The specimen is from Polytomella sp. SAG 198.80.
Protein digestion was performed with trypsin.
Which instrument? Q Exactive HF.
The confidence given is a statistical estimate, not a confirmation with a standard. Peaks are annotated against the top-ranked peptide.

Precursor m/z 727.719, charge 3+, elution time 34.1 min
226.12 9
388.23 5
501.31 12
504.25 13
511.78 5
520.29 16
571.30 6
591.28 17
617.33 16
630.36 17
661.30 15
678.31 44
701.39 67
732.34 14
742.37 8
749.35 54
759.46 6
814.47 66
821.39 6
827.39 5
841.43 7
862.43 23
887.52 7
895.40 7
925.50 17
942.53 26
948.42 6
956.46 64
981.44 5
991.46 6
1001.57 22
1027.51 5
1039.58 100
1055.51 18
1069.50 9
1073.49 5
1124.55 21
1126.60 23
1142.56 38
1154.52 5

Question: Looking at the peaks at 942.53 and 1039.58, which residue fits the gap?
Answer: The match is proline (P): gap 97.05, residue mass 97.05.

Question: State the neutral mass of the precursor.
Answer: It comes to 2180.135 Da, via (m/z − 1.00728) × 3.

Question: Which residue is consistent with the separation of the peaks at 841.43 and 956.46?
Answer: The gap amounts to 115.03; the matching residue is aspartate (D) at residue mass 115.03.

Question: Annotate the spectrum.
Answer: 388.23 -> y_3 +VNR | 501.31 -> y_4 +L | 630.36 -> y_5 +E | 701.39 -> y_6 +A | 814.47 -> y_7 +I | 942.53 -> y_8 +Q | 1039.58 -> y_9 +P | 520.29 -> y_9^2+ | 1126.60 -> y_10 +S | 571.30 -> b_5 | 742.37 -> b_7 +NG | 841.43 -> b_8 +V | 956.46 -> b_9 +D | 1055.51 -> b_10 +V | 1142.56 -> b_11 +S | 925.50 -> y_8-NH3 | 511.78 -> y_9-NH3^2+ | 1124.55 -> b_11-H2O | 226.12 -> int PQ

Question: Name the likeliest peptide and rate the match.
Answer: KIAEENGVDVSPQIAELVNR
How sure: almost certain, 99%
Alternatives: none in contention

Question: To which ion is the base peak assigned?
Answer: What appears at m/z 1039.58 is y_9, namely the last 9 residues (PQIAELVNR), charge 1+.